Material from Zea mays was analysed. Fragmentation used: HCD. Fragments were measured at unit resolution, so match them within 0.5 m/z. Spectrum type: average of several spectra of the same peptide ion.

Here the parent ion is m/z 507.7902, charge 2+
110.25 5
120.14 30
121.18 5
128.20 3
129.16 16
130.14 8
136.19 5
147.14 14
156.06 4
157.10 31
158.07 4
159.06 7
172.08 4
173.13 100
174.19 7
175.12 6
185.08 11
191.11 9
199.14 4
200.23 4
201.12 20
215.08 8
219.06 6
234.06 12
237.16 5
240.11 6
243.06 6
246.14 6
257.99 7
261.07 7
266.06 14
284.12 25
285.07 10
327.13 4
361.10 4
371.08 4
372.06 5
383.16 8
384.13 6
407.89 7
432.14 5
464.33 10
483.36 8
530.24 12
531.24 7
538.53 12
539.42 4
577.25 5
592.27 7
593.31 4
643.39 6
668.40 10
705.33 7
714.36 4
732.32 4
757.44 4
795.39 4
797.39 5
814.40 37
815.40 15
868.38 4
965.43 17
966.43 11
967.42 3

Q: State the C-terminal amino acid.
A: Lysine, written K.

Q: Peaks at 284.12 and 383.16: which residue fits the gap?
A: Subtraction gives 99.04, which matches the residue mass of valine (V) (99.07).

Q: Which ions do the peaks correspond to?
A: 147.14 y1 +K, 284.12 y2 +H, 383.16 y3 +V, 530.24 y4 +F, 643.39 y5 +I, 757.44 y6 +N, 814.40 y7 +G, 464.33 y8 2+ +L, 201.12 b2 +SL, 257.99 b3 +G, 372.06 b4 +N, 868.38 b8, 129.16 y1-H2O, 797.39 y7-NH3, 240.11 b3-H2O, 714.36 b7-NH3, 173.13 a2, 266.06 y2-H2O or y4 2+, 120.14 imm. F, 815.40 y7 isotope

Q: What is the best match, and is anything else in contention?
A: {"SLGNIFVHK": "99%"}

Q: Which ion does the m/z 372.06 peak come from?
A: m/z 372.06 is b4: the first 4 residues (SLGN), charge 1+.

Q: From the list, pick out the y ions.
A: y1, y2, y3, y4, y5, y6, y7 and y8.